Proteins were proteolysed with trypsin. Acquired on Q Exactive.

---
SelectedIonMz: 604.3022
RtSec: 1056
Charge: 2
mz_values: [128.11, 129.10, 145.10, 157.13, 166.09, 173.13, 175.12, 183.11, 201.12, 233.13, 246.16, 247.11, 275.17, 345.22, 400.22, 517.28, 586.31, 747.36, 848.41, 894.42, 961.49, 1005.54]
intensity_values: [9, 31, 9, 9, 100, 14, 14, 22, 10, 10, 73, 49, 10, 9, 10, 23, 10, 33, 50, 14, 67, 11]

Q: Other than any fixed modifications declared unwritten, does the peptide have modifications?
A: Yes, it is modified: oxidation on M2.

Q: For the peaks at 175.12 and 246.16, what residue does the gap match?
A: The gap amounts to 71.04; the matching residue is alanine (A) at residue mass 71.04.

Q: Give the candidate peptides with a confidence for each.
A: VM[+15.9949]ITTEGVDAR (confidence 0.99)

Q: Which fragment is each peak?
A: 175.12 = y1; 246.16 = y2; 517.28 = y5; 747.36 = y7; 848.41 = y8; 961.49 = y9; 247.11 = b2; 183.11 = b2-CH4SO

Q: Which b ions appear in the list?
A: b2.

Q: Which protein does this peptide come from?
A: Xylosidase/arabinosidase, putative (AFUA_2G04480, Q4WHR4, Aspergillus fumigatus), residues 354 to 364.

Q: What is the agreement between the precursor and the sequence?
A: By calculation the m/z is 604.3030, which means an error of -1.3 ppm.

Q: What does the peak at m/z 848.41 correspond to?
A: mz=848.41; ion=y8; description=the last 8 residues (TTEGVDAR), charge 1+